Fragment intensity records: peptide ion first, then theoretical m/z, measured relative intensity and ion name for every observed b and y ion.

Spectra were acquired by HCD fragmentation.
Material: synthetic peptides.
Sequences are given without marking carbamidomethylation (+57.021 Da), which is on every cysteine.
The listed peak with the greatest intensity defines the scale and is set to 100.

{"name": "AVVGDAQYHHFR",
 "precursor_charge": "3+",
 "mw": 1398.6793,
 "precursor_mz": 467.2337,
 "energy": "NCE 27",
 "mass": [171.113,175.119,230.127,270.181,298.656,322.187,327.203,380.188,442.230,444.217,459.246,471.227,479.736,537.249,565.760,596.305,615.294,664.828,759.369,887.427,941.448,958.464,1073.491,1130.513],
 "i": [24,3,1,2,1,6,1,1,1,2,10,2,16,9,60,10,100,2,7,2,1,1,1,1],
 "annotation": ["b2","y1","y3(2+)","b3","y4(2+)","y2","b4","y5(2+)","b5","y6(2+)","y3","b9(2+)","y7(2+)","y8(2+)","y9(2+)","y4","y10(2+)","y11(2+)","y5","y6","b9","y7","y8","y9"]}

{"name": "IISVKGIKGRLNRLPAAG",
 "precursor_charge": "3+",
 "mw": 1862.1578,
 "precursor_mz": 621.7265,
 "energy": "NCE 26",
 "mass": [147.076,227.175,314.207,413.276,484.293,512.804,633.394,661.904,725.952,775.486,819.002,875.544],
 "i": [1,12,8,3,3,6,3,35,32,11,100,7],
 "annotation": ["y2","b2","b3","b4","y9(2+)","y10(2+)","y12(2+)","y13(2+)","y14(2+)","y15(2+)","y16(2+)","y17(2+)"]}

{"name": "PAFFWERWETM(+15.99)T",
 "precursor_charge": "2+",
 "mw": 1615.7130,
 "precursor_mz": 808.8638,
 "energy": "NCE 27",
 "mass": [120.066,169.097,267.101,316.166,368.149,463.234,467.732,497.191,560.772,577.750,625.293,649.313,675.817,683.271,724.819,749.335,760.337,778.356,839.372,934.457,968.414,1120.536,1154.494,1249.579,1301.562,1350.627,1448.630,1519.667],
 "i": [2,100,34,85,39,32,1,3,2,1,15,15,31,7,3,33,1,16,27,21,41,15,65,53,44,22,32,9],
 "annotation": ["y1","b2","y2","b3","y3","b4","b7(2+)","y4","b8(2+)","y8(2+)","b9(2+)","b5","b10(2+)","y5","y10(2+)","b11(2+)","y11(2+)","b6","y6","b7","y7","b8","y8","b9","y9","b10","y10","y11"]}

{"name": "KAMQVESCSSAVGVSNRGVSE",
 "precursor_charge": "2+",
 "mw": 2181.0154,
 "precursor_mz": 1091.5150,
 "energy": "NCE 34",
 "mass": [148.060,200.139,235.092,331.180,459.238,547.283,558.307,661.326,687.349,748.344,748.358,847.427,904.448,934.412,974.472,1003.517,1017.988,1027.468,1074.554,1161.586,1179.513,1248.618,1278.582,1408.649,1495.681,1624.723],
 "i": [4,21,5,23,11,6,28,14,24,57,57,11,100,8,10,38,8,6,26,31,9,29,10,19,24,11],
 "annotation": ["y1","b2","y2","b3","b4","y5","b5","y6","b6","y15(2+)","y7","y8","y9","b8","b19(2+)","y10","b20(2+)","y20(2+)","y11","y12","b11","y13","b12","y14","y15","y16"]}